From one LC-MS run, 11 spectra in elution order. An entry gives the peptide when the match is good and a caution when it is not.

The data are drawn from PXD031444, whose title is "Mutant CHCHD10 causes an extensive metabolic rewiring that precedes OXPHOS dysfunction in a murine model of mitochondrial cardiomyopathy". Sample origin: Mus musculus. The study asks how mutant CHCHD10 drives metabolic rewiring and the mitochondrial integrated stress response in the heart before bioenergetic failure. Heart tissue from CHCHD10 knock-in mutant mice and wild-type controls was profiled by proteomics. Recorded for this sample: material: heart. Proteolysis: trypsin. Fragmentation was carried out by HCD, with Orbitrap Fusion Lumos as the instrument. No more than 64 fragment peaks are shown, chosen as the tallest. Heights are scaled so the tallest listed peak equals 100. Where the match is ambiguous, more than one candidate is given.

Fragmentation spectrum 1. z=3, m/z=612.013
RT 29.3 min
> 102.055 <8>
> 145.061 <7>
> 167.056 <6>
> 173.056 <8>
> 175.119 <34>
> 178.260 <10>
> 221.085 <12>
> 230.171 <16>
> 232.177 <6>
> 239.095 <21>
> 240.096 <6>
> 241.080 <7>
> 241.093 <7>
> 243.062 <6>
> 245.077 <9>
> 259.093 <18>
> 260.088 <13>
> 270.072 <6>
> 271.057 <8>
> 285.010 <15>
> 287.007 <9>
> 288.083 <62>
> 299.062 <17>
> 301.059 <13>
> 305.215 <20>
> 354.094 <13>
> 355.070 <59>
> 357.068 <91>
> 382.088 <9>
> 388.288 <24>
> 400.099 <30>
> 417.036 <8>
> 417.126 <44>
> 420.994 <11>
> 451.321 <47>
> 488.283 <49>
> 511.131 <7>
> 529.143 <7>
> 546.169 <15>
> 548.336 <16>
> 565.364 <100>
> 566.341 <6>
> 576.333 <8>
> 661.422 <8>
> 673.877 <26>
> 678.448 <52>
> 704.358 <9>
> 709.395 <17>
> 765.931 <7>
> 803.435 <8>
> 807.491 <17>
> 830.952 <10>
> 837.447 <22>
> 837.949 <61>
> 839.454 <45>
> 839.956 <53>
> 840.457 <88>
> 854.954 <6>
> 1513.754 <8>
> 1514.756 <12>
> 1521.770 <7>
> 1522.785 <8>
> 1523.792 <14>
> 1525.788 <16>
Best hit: (tmtpro)-TK(tmtpro)YETDAIQ(deam)R, tentative
Neutral mass: 1833.017 Da
Peak identities: y1 = 175.119; y4 = 488.283; y6 = 704.358; b6^2 = 673.877; b7^2 = 709.395; b8^2 = 765.931; immonium E = 102.055; intact tag = 305.215

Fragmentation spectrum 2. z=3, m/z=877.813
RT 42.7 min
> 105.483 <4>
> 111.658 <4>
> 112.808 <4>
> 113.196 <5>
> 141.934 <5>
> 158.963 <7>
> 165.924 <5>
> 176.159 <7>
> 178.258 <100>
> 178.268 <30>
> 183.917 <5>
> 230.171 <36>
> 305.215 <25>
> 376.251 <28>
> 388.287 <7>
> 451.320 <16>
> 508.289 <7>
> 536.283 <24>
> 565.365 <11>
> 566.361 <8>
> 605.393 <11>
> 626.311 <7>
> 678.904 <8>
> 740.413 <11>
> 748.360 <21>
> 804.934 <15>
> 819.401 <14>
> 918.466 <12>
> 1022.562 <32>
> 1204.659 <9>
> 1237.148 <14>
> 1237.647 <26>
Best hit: (tmtpro)-AC(cam)PDAVEK(tmtpro)EPC(cam)SLNK(tmtpro) at M+1, firm
Modified residues: a TMTpro tag on the N-terminus, carbamidomethylation on C2, a TMTpro tag on K8, carbamidomethylation on C11 and a TMTpro tag on K15; Share of listed intensity explained: 42%; Bond coverage: 9 of 14; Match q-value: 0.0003; Protein's organism: Mus musculus; Neutral mass: 2630.417 Da (M+1 peak)
Peak identities: y1 = 451.320; y2 = 565.365; y6 = 1022.562; b1 = 376.251; b2 = 536.283; b4 = 748.360; b5 = 819.401; b6 = 918.466; b8^2 = 740.413; b9^2 = 804.934; a2 = 508.289; intact tag = 305.215

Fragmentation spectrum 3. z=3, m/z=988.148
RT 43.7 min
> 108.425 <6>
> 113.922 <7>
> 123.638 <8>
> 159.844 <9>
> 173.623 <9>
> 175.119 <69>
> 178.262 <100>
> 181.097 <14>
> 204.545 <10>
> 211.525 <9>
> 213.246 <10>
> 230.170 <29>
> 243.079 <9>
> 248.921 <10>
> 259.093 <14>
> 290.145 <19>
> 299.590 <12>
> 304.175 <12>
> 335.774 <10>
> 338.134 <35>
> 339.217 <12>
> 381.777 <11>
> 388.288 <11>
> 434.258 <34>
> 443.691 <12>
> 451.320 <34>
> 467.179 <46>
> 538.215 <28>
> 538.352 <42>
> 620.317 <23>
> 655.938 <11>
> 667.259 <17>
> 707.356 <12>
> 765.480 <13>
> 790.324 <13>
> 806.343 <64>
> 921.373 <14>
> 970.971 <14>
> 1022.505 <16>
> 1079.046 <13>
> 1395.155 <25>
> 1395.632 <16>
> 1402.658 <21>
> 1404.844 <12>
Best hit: (tmtpro)-EGESSVENETK(tmtpro)LEDQMQEDR at M+1, fair; alternatively (tmtpro)-EGESSVEN(deam)ETK(tmtpro)LEDQMQEDR, speculative
Protein's organism: Mus musculus; Neutral mass: 2961.422 Da (M+1 peak)
Peak identities for the leading candidate: y1 = 175.119; y2 = 290.145; y6 = 806.343; y7 = 921.373; b1 = 434.258; b3 = 620.317; b4 = 707.356; b7 = 1022.505

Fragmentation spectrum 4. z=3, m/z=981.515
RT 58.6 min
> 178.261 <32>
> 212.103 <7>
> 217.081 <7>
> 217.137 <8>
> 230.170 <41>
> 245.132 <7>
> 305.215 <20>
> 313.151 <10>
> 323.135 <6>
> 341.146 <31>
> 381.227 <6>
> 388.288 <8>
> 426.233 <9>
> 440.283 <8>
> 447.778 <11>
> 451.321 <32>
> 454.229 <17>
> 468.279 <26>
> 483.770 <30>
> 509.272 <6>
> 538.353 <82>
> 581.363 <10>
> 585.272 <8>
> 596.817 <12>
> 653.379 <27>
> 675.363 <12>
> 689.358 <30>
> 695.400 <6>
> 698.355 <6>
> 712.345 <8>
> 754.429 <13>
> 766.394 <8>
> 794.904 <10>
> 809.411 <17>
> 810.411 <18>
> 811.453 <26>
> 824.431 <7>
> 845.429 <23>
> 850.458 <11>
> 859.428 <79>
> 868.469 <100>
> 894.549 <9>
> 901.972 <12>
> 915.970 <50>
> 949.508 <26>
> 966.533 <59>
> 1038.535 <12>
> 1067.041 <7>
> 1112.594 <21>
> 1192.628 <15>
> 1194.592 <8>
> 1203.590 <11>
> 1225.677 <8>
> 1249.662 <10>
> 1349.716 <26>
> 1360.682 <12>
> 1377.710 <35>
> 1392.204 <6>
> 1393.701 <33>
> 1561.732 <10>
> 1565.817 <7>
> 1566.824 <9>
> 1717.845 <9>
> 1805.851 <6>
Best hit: (tmtpro)-YLNRDPEGQPGGELMLGGTDSK(tmtpro), firm
Modified residues: a TMTpro tag on the N-terminus and a TMTpro tag on K22; Share of listed intensity explained: 72%; Bond coverage: 16 of 21; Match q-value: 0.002; Neutral mass: 2941.523 Da
Peak identities: y1 = 451.321; y2 = 538.353; y3 = 653.379; y4 = 754.429; y5 = 811.453; y6 = 868.469; y8 = 1112.594; y9 = 1225.677; y13 = 1565.817; b1 = 468.279; b2 = 581.363; b3 = 695.400; b5 = 966.533; b5^2 = 483.770; b7 = 1192.628; b7^2 = 596.817; b9 = 1377.710; b9^2 = 689.358; b11^2 = 766.394; b12^2 = 794.904; b13 = 1717.845; b13^2 = 859.428; b14^2 = 915.970; y6-H2O = 850.458; b5-NH3 = 949.508; b9-NH3 = 1360.682; a1 = 440.283; a9 = 1349.716; PGG internal = 212.103; TD internal = 217.081; LM-CO internal = 217.137; LM internal = 245.132; PGGE internal = 341.146; PGGEL internal = 454.229; PGGELM internal = 585.272; intact tag = 305.215; y13 M+1 = 1566.824

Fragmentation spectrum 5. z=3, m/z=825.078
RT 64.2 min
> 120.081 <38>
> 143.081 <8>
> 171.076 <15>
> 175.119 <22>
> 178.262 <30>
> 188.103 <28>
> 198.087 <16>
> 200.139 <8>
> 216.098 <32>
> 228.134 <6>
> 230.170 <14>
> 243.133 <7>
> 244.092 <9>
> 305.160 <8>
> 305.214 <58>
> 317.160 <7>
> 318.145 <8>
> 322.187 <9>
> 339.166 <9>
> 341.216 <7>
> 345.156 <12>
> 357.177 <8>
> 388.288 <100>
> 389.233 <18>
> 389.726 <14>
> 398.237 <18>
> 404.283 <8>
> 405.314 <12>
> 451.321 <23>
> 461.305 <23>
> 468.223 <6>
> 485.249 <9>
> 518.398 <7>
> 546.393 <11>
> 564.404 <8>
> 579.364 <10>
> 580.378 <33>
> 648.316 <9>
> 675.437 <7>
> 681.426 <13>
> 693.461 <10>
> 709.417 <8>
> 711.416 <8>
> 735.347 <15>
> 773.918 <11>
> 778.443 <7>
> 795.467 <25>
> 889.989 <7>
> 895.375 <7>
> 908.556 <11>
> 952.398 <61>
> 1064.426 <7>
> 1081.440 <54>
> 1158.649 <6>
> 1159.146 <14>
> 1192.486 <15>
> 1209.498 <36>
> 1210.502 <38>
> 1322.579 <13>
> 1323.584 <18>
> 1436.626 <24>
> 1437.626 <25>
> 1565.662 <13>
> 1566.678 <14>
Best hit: NTFK(tmtpro)IENLQEGC(cam)SYYFR, firm
Modified residues: a TMTpro tag on K4 and carbamidomethylation on C12; Share of listed intensity explained: 69%; Bond coverage: 14 of 16; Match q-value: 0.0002; Protein's organism: Mus musculus; Neutral mass: 2472.212 Da
Peak identities: y1 = 175.119; y2 = 322.187; y3 = 485.249; y4 = 648.316; y5 = 735.347; y6 = 895.375; y7 = 952.398; y8 = 1081.440; y9 = 1209.498; y10 = 1322.579; y11 = 1436.626; y12 = 1565.662; b2 = 216.098; b4 = 795.467; b4^2 = 398.237; b5 = 908.556; y2-NH3 = 305.160; y3-NH3 = 468.223; b2-H2O = 198.087; b3-H2O = 345.156; b4-NH3 = 778.443; b4-H2O^2 = 389.233; b4-NH3^2 = 389.726; a2 = 188.103; NL-CO internal = 200.139; NL internal = 228.134; IE internal = 243.133; EN internal = 244.092; IEN-H2O internal = 339.166; IEN internal = 357.177; K(tmtpro)I-CO internal = 518.398; K(tmtpro)I internal = 546.393; FK(tmtpro) internal = 580.378; K(tmtpro)IE internal = 675.437; TFK(tmtpro) internal = 681.426; FK(tmtpro)I internal = 693.461; immonium F = 120.081; intact tag = 305.214; y9 M+1 = 1210.502; y10 M+1 = 1323.584; y11 M+1 = 1437.626; y12 M+1 = 1566.678

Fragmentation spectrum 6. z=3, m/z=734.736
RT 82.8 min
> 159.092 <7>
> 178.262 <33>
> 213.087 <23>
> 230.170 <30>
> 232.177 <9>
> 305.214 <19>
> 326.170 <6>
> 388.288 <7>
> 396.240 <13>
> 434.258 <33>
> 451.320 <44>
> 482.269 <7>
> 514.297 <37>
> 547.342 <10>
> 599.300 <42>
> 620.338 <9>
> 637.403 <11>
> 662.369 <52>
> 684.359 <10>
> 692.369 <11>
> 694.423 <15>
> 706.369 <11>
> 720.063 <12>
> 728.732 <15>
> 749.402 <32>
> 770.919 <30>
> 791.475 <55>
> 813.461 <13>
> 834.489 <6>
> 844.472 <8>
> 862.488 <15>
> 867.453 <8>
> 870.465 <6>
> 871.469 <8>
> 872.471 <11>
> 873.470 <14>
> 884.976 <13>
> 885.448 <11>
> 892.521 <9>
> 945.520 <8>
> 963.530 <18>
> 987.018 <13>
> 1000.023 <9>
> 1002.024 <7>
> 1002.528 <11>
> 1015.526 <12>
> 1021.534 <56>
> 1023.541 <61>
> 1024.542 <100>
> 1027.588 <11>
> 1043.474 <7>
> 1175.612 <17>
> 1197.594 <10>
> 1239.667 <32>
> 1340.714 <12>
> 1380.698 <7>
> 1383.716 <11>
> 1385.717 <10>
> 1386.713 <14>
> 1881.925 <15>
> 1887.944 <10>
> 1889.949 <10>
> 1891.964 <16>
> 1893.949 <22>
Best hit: no confident match
Neutral mass: 2201.186 Da

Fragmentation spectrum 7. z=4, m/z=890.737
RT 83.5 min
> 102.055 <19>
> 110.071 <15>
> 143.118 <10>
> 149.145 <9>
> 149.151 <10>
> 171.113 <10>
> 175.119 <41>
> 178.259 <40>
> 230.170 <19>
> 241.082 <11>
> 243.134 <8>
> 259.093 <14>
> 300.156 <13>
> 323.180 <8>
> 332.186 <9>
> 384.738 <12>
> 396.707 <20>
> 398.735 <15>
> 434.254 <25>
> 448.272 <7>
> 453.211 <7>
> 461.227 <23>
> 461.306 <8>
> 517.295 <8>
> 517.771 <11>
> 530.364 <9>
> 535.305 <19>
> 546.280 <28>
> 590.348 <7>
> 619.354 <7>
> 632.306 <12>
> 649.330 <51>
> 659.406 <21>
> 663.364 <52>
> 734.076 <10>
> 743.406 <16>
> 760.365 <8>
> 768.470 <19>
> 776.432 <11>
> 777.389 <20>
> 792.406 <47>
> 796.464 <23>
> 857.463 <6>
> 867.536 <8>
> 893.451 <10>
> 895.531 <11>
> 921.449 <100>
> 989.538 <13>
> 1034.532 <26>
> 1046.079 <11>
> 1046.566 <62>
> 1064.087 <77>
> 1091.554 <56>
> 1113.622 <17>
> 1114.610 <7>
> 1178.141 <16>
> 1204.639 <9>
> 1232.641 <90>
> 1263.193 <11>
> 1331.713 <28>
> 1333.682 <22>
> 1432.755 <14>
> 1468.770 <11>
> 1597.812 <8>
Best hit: (tmtpro)-ETQEELGLEVPK(tmtpro)EHVWGVLQPVYDR at M+1, firm
Modified residues: a TMTpro tag on the N-terminus and a TMTpro tag on K12; Share of listed intensity explained: 80%; Bond coverage: 20 of 24; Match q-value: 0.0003; Protein's organism: Mus musculus; Neutral mass: 3558.919 Da (M+1 peak)
Peak identities: y1 = 175.119; y3 = 453.211; y5 = 649.330; y6 = 777.389; y8 = 989.538; y9 = 1046.566; y10 = 1232.641; y11 = 1331.713; y12 = 1468.770; y13 = 1597.812; y15^2 = 1064.087; y16^2 = 1113.622; y17^2 = 1178.141; y19^2 = 1263.193; b1 = 434.254; b2 = 535.305; b3 = 663.364; b4 = 792.406; b5 = 921.449; b6 = 1034.532; b7 = 1091.554; b8 = 1204.639; b9 = 1333.682; b10 = 1432.755; b13^2 = 1046.079; b14^2 = 1114.610; b14^3 = 743.406; b15^3 = 776.432; b17^3 = 857.463; y5-NH3 = 632.306; y6-NH3 = 760.365; b2-H2O = 517.295; a5 = 893.451; LG-CO internal = 143.118; LG internal = 171.113; EE-H2O internal = 241.082; EL internal = 243.134; EE internal = 259.093; ELG internal = 300.156; PK(tmtpro) internal = 530.364; PK(tmtpro)E internal = 659.406; PK(tmtpro)EH internal = 796.464; PK(tmtpro)EHV internal = 895.531; immonium E = 102.055; immonium H = 110.071

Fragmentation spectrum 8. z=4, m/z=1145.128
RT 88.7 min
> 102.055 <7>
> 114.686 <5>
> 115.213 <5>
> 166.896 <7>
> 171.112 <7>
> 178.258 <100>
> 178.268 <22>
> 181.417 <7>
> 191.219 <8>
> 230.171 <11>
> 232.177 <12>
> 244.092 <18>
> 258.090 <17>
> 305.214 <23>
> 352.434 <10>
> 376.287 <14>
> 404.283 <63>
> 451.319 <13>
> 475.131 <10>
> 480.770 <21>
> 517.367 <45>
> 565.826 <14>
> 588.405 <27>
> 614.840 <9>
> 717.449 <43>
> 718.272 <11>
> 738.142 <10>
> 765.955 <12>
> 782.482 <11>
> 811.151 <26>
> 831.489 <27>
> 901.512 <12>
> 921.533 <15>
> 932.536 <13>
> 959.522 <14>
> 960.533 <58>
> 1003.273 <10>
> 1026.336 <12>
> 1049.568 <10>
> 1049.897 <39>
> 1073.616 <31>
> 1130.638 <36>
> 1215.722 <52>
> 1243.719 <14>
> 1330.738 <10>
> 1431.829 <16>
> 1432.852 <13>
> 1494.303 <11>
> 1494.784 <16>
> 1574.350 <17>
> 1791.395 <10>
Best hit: (tmtpro)-VLAENEIGIGEPC(cam)ETTEPVK(tmtpro)AAEVPAPIRDLSMK(tmtpro) at M+1, good
Modified residues: a TMTpro tag on the N-terminus, carbamidomethylation on C13, a TMTpro tag on K20 and a TMTpro tag on K34; Share of listed intensity explained: 61%; Bond coverage: 16 of 33; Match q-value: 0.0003; Protein's organism: Mus musculus; Neutral mass: 4576.483 Da (M+1 peak)
Peak identities: y1 = 451.319; y4 = 782.482; y10 = 1431.829; y11^2 = 765.955; y14^2 = 901.512; y17^2 = 1215.722; y23^2 = 1574.350; y23^3 = 1049.897; b1 = 404.283; b2 = 517.367; b3 = 588.405; b4 = 717.449; b5 = 831.489; b6 = 960.533; b7 = 1073.616; b8 = 1130.638; b9 = 1243.719; a1 = 376.287; a6 = 932.536; IG internal = 171.112; EN internal = 244.092; PC(cam) internal = 258.090; PC(cam)ETTE internal = 718.272; immonium E = 102.055; intact tag = 305.214

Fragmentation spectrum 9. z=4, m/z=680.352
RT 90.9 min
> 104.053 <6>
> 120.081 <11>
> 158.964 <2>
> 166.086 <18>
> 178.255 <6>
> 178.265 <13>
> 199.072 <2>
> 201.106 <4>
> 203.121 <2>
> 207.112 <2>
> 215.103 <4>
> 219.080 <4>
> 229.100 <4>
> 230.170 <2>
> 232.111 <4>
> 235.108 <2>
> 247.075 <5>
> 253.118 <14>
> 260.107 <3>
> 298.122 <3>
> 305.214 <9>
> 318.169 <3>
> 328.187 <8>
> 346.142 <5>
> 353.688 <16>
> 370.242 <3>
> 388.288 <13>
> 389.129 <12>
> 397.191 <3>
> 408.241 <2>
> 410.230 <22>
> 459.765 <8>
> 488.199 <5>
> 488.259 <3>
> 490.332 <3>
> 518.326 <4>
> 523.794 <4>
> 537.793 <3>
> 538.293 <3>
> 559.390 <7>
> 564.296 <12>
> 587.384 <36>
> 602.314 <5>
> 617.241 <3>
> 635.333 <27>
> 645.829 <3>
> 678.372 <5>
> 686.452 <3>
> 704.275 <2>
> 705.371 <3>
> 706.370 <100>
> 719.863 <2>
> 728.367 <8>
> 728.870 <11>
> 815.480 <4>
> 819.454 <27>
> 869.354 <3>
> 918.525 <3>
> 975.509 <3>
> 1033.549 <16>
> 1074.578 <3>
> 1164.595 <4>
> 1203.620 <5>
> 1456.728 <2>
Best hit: (tmtpro)-SGDAAIVDMVPGK(tmtpro)PMC(cam)VESF, firm
Modified residues: a TMTpro tag on the N-terminus, a TMTpro tag on K13 and carbamidomethylation on C16; Share of listed intensity explained: 72%; Bond coverage: 11 of 19; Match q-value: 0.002; Protein's organism: Mus musculus; Neutral mass: 2717.379 Da
Peak identities: y1 = 166.086; y2 = 253.118; y7 = 869.354; y10^2 = 728.367; b3 = 564.296; b4 = 635.333; b5 = 706.370; b6 = 819.454; b7 = 918.525; b8 = 1033.549; b9 = 1164.595; y2-H2O = 235.108; a5 = 678.372; PM-CO internal = 201.106; VD internal = 215.103; DM-CO internal = 219.080; PM internal = 229.100; C(cam)V-CO internal = 232.111; DM internal = 247.075; C(cam)V internal = 260.107; IVD internal = 328.187; VDM internal = 346.142; PMC(cam) internal = 389.129; PMC(cam)V internal = 488.199; GK(tmtpro) internal = 490.332; PGK(tmtpro) internal = 587.384; PMC(cam)VE internal = 617.241; VPGK(tmtpro) internal = 686.452; PMC(cam)VES internal = 704.275; PGK(tmtpro)PM internal = 815.480; PGK(tmtpro)PMC(cam) internal = 975.509; immonium M = 104.053; immonium F = 120.081; intact tag = 305.214; y10^2 M+1 = 728.870

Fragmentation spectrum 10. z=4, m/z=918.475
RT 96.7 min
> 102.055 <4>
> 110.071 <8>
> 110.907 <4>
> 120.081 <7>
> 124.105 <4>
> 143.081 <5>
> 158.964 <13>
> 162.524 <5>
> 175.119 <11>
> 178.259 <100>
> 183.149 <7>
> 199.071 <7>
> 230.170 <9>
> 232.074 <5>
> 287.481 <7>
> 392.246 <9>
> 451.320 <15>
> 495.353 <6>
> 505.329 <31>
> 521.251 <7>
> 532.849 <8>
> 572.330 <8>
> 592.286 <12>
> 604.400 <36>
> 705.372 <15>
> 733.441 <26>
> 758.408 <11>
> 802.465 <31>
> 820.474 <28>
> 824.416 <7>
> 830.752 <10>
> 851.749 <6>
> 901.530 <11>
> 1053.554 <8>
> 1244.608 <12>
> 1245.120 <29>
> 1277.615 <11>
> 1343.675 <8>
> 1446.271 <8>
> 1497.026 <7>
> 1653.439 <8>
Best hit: (tmtpro)-SLVESVPTPSM(ox)N(deam)K(tmtpro)ESNVEEEVWHFLR at M+2, fair; alternatively (tmtpro)-SLVESVPTPSM(ox)NK(tmtpro)ESN(deam)VEEEVWHFLR at M+2, speculative
Protein's organism: Mus musculus; Neutral mass: 3669.871 Da (M+2 peak)
Peak identities for the leading candidate: y1 = 175.119; y4 = 572.330; y5 = 758.408; y9 = 1244.608; y10 = 1343.675; y14^2 = 1053.554; b1 = 392.246; b2 = 505.329; b3 = 604.400; b4 = 733.441; b5 = 820.474; b5-H2O = 802.465; b6-H2O = 901.530; M(ox)N(deam)K(tmtpro)E internal = 824.416; immonium E = 102.055; immonium H = 110.071; immonium F = 120.081

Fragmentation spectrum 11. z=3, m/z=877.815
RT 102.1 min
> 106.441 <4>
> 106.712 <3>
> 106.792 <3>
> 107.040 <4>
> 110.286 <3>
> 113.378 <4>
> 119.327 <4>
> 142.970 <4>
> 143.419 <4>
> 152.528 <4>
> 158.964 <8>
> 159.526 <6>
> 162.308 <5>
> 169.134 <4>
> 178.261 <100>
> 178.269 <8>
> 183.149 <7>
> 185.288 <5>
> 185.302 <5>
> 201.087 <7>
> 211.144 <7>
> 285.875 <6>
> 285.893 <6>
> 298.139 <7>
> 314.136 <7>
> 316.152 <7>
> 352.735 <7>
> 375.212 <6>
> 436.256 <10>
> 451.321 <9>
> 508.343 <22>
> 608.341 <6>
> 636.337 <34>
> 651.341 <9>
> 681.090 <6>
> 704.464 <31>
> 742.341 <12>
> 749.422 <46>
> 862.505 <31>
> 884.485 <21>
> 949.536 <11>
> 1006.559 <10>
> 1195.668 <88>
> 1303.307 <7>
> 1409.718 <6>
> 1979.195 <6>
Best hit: (tmtpro)-MAEILSGTETVPLTPVAQ(deam)EALR, fair
Neutral mass: 2630.423 Da
Peak identities: y8 = 884.485; y11 = 1195.668; b1 = 436.256; b3 = 636.337; b4 = 749.422; b5 = 862.505; b6 = 949.536; b7 = 1006.559; a3 = 608.341; PL-CO internal = 183.149; AE internal = 201.087; PL internal = 211.144